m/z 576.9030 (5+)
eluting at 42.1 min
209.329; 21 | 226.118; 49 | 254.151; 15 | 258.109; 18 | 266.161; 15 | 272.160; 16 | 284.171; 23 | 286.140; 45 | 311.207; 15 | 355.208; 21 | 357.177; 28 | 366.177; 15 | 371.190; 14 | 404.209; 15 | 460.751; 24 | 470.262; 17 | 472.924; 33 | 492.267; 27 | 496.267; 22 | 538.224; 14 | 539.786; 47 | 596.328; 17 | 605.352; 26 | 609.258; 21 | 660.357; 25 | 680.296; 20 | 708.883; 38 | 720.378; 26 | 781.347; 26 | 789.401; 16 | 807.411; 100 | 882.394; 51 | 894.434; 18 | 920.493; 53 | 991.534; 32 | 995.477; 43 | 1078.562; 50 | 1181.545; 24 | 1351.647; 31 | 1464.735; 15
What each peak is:
mz,ion
284.171,y2
355.208,y3
492.267,y4
605.352,y5
720.378,y6
807.411,y7
404.209,y7²⁺
920.493,y8
460.751,y8²⁺
991.534,y9
496.267,y9²⁺
1078.562,y10
539.786,y10²⁺
596.328,y11²⁺
660.357,y13²⁺
708.883,y14²⁺
472.924,y14³⁺
286.140,b3
357.177,b4
470.262,b5
1351.647,b14
1464.735,b15
266.161,y2-H2O
789.401,y7-H2O
226.118,int(PGA)
254.151,int(ALS-H2O)
258.109,int(ADA)
272.160,int(ALS)
366.177,int(HLD)
371.190,int(ADAL)
Hits:
1) VADALTTAAGHLDDLPGALSALSDLHAHK (confidence 0.99)
Mods: none
Molecular formula: C125H202N36O42
Mass error: +0.3 ppm
Intensity explained: 77%
Cleavages seen: 16 of 28
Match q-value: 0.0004
Precursor neutral mass: 2879.479 Da

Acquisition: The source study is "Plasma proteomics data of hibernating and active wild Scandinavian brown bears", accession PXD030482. The sample analysed here came from Ursus arctos arctos. EDTA plasma denatured with deoxycholate, reduced, alkylated, 50K MWCO filtration, permeate trypsin digested, StageTip desalted; nanoLC (C18, 60 min gradient) Q Exactive HF, data-dependent top-20 HCD, positive mode. Experimental condition: material: blood plasma (EDTA); extract: 50K MWCO filter permeate. Proteolysis was carried out with trypsin. MS instrument: Q Exactive HF | fragmentation: HCD.